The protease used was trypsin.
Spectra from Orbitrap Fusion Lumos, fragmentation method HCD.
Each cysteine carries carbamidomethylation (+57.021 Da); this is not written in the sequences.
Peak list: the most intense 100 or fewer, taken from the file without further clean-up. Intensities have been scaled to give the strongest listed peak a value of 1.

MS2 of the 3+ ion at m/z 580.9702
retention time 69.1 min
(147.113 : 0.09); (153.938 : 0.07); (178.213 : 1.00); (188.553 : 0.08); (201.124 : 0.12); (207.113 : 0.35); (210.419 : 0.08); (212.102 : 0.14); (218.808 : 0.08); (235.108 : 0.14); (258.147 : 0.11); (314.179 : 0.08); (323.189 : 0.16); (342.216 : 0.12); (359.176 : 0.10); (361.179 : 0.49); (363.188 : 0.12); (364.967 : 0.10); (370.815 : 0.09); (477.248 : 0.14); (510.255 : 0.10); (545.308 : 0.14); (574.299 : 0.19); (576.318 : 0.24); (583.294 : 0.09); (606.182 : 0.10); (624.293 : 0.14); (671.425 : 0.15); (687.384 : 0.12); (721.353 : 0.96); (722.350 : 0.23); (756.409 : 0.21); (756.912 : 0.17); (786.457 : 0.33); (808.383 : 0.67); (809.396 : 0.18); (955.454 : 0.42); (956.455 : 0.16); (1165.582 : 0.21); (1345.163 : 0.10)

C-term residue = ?
K, lysine.

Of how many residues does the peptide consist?
It contains 14 residues.

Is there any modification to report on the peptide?
Yes; a diglycine remnant of ubiquitin on K3.

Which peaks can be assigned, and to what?
y1 (147.113), y3 (363.188), y4 (510.255), y5 (624.293), y6 (721.353), y6++ (361.179), y7 (808.383), y8 (955.454), y10 (1165.582), y10++ (583.294), b2 (235.108), b3 (477.248), b4 (576.318), b6 (786.457), y2-H2O (258.147), y10-H2O++ (574.299), a2 (207.113), internal-PN (212.102), internal-K[GG]V (342.216), y6 isotope (722.350), y8 isotope (956.455)

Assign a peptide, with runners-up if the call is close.
YAK[GG]VPLFSPNFSEK
Posterior probability: 0.99
Could also be: -

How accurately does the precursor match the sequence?
Taking 580.9700 as the calculated m/z, the error equals +0.3 ppm.